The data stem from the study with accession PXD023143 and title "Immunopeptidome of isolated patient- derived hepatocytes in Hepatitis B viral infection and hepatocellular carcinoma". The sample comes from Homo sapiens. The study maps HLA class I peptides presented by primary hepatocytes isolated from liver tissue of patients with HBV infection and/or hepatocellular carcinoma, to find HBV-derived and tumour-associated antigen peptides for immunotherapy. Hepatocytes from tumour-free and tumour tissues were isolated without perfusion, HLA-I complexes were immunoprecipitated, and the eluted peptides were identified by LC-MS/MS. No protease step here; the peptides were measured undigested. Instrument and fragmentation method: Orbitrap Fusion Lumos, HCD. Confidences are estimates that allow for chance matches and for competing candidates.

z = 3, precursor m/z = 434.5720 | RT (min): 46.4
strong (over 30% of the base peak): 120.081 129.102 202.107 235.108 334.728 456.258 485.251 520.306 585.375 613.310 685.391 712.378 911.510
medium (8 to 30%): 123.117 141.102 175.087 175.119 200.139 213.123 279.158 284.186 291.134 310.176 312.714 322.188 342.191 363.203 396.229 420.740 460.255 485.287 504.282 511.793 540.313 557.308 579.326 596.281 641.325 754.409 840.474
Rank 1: DFKAKVQYFR
Probability correct: 99%
Theoretical neutral mass: 1300.6928 Da; Precursor mass error: +1.0 ppm; Intensity explained: 50%; Bond coverage: 9 of 9; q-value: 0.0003; Organism: Homo sapiens; Neutral mass: 1300.694 Da
Peak labels: 235.108 a2 | 712.378 y5 | 520.306 y8^2 | 613.310 y4 | 120.081 imm. F | 456.258 y7^2 | 485.251 y3 | 911.510 y7 | 396.229 y9^3 | 840.474 y6 | 175.119 y1 | 420.740 y6^2 | 200.139 internal KA | 363.203 a3 | 511.793 y8-NH3^2 | 596.281 y4-NH3 | 322.188 y2